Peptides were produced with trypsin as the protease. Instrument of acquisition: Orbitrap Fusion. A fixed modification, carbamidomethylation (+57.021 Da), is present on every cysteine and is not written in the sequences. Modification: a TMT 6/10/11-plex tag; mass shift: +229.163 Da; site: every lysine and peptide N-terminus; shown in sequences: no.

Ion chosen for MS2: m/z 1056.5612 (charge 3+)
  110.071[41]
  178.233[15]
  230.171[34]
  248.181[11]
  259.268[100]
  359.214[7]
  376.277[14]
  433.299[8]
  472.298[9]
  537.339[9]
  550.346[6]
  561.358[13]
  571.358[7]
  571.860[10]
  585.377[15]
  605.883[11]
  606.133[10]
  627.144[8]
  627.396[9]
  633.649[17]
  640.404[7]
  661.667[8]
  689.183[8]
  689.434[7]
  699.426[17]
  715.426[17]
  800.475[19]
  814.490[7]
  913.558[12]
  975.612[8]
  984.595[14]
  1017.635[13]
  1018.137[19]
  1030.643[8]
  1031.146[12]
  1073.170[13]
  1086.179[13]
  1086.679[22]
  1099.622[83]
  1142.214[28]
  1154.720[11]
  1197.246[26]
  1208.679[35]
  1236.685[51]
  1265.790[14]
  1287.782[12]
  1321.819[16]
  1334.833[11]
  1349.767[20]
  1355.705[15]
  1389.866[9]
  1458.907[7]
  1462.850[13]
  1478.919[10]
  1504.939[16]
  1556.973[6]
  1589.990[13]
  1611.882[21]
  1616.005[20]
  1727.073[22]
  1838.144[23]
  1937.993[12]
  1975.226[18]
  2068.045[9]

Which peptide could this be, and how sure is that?
ELLNTLADHLLANTPADVEEAM(+15.99)GQK
Certainty: almost certain

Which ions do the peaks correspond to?
y1: 376.28
y3: 561.36
b1: 359.21
b2: 472.30
b3: 585.38
b4: 699.43
b5: 800.48
b6: 913.56
b7: 984.60
b8: 1099.62
b9: 1236.69
b10: 1349.77
b11: 1462.85
y11-CH4SO: 1355.71
a9: 1208.68
imm(H): 110.07
whole tag: 230.17